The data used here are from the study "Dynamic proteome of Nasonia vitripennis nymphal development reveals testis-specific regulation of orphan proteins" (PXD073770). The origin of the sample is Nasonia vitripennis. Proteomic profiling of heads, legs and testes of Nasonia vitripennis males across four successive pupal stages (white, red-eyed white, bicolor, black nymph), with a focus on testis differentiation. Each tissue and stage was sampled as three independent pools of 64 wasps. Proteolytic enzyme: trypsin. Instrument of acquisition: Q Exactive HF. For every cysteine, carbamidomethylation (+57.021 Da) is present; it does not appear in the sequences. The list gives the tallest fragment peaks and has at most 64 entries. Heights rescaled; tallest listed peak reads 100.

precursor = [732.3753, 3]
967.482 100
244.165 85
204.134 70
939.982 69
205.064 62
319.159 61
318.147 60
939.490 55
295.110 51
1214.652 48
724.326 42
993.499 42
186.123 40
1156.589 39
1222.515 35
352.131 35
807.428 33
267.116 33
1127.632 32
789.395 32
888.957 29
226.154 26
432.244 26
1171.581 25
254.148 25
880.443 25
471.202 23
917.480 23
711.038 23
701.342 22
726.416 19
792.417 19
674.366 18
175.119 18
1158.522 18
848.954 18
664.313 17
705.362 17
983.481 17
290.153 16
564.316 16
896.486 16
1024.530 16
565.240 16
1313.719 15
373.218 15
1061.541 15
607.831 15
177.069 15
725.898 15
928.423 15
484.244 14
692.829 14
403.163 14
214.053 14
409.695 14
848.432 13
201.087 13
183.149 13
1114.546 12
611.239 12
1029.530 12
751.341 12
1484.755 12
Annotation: a2 at 177.069 | y2-H2O at 186.123 | y2 at 204.134 | b2 at 205.064 | b3-CH4SO at 254.148 | a3 at 290.153 | b3 at 318.147 | y3 at 319.159 | y4 at 432.244 | y10++ at 564.316 | int(TYYH) at 565.240 | y11++ at 607.831 | y6 at 674.366 | p-CH4SO+++ at 711.038 | y13++ at 725.898 | y7 at 789.395 | y14++ at 807.428 | y15-NH3++ at 880.443 | y15++ at 888.957 | y8 at 917.480 | y16++ at 939.490 | y18++ at 1024.530 | y10 at 1127.632 | y11 at 1214.652 | y12 at 1313.719
Rank 1: M[+15.9949]GLTYYHVSPLKDLEIN[+0.9840]GK
Match probability: 0.99
Other contenders: none
PTMs: oxidation on M1 and deamidation on N17
Share of listed intensity explained: 44%
Taxon: Nasonia vitripennis
Precursor neutral mass: 2194.104 Da
Residues the ladder does not order: P10-L11, L14-E15, G18-K19